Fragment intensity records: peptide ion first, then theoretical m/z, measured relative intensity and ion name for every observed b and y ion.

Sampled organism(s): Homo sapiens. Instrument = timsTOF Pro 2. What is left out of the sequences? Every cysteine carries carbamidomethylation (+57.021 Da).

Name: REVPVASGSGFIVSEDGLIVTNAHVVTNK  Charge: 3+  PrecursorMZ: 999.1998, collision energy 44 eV
370.208 / 165 b7 2+
385.219 / 330 b3
541.801 / 398 y10 2+
544.280 / 999 b11 2+
581.341 / 691 b5
600.822 / 443 b12 2+
697.399 / 308 y6
882.479 / 421 y8
883.463 / 300 b9
900.960 / 466 b18 2+
957.502 / 541 b19 2+
1082.595 / 338 y10
1087.553 / 105 b11
1195.679 / 278 y11
1200.637 / 75 b12
1299.706 / 180 b13
1365.785 / 83 y13
1386.738 / 270 b14
1480.812 / 83 y14
1515.780 / 195 b15
1696.886 / 75 y16

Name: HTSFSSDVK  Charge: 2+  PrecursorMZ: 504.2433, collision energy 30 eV
239.114 / 999 b2
448.240 / 224 y4
682.341 / 431 y6
762.305 / 190 b7
769.373 / 190 y7
870.420 / 224 y8

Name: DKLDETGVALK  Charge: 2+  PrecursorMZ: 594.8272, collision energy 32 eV
244.129 / 647 b2
260.197 / 624 y2
331.234 / 545 y3
357.213 / 636 b3
430.302 / 681 y4
472.240 / 488 b4
487.324 / 386 y5
588.372 / 851 y6
601.283 / 851 b5
717.414 / 500 y7
759.352 / 931 b7
832.441 / 999 y8
858.420 / 136 b8
929.457 / 386 b9
945.525 / 738 y9
1042.542 / 624 b10